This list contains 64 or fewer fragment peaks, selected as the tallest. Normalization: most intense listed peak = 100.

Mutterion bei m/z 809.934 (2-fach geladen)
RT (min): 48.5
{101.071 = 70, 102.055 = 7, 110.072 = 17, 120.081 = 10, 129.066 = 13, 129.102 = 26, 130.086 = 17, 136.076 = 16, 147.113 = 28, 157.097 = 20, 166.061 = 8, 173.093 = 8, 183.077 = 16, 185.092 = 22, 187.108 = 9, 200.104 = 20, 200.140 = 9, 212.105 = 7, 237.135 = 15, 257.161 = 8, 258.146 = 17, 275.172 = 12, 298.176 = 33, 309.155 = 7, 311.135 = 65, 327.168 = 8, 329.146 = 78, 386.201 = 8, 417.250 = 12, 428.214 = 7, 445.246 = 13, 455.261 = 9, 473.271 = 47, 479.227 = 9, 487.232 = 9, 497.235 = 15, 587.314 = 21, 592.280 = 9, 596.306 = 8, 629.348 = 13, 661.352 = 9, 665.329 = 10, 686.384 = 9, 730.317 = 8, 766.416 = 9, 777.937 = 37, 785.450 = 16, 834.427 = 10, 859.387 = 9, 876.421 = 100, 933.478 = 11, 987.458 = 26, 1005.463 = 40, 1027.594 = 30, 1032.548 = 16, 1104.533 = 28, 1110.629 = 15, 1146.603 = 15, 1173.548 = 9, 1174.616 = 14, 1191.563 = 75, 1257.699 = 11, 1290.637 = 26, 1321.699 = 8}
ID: SPLFM[Oxidation]GK[Carbamidomethyl]VVNPTQK (confidence 0.75)
Assignments: 147.113: y1, 275.172: y2, 473.271: y4, 587.314: y5, 686.384: y6, 785.450: y7, 1027.594: y9, 1174.616: y10, 1321.699: y11, 661.352: y11 2+, 766.416: y13 2+, 185.092: b2, 298.176: b3, 445.246: b4, 592.280: b5, 834.427: b7, 933.478: b8, 1032.548: b9, 1146.603: b10, 129.102: y1-H2O, 130.086: y1-NH3, 257.161: y2-H2O, 258.146: y2-NH3, 455.261: y4-H2O, 1110.629: y10-CH4SO, 1257.699: y11-CH4SO, 629.348: y11-CH4SO 2+, 157.097: a2, 417.250: a4, 777.937: parent-CH4SO 2+, 309.155: int PTQ-H2O, 327.168: int PTQ, 101.071: imm Q, 120.081: imm F

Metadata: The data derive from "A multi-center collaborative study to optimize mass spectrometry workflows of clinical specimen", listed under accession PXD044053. In terms of species, the sample is from Homo sapiens. The protein sample was treated with trypsin for digestion. MS/MS fragmentation: HCD.